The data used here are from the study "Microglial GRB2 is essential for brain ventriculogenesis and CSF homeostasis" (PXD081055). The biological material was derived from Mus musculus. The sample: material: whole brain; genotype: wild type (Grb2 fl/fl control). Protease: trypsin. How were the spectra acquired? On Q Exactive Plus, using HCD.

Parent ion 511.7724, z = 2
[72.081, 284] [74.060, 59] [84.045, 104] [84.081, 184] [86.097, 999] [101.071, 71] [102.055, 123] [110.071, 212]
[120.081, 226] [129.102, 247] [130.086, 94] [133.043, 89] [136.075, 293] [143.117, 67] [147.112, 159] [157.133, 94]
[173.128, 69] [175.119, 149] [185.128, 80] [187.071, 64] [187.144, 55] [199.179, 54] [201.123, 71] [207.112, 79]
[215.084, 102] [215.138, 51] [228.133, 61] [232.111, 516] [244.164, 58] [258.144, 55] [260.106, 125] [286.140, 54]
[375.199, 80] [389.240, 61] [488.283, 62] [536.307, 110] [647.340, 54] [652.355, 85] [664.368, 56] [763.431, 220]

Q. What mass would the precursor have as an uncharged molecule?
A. By the relation M = (m/z − 1.00728) × 2, M is 1021.530 Da.

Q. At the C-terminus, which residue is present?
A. It is lysine (K).

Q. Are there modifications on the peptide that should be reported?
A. Yes. Modification entry: carbamidomethylation on C1.

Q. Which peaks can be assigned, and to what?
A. y1 +K 147.112; y3 +LE 389.240; y4 +F 536.307; y5 +Q 664.368; y6 +V 763.431; b2 +C(cam)V 260.106; y1-H2O 129.102; y1-NH3 130.086; y2-H2O 258.144; y5-NH3 647.340; a1 133.043; a2 232.111; internal-VQ 228.133; internal-VQF 375.199; internal-VQFL 488.283; V immonium 72.081; E-H2O immonium 84.045; K-NH3 immonium 84.081; L/I immonium 86.097; Q immonium 101.071; E immonium 102.055; F immonium 120.081

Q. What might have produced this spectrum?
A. C(cam)VVQFLEK, 99%

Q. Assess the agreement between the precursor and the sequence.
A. The error is +3.5 ppm relative to the theoretical m/z of 511.7706.

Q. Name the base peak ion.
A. At m/z 86.097: L/I immonium, corresponding to the immonium ion of leucine or isoleucine.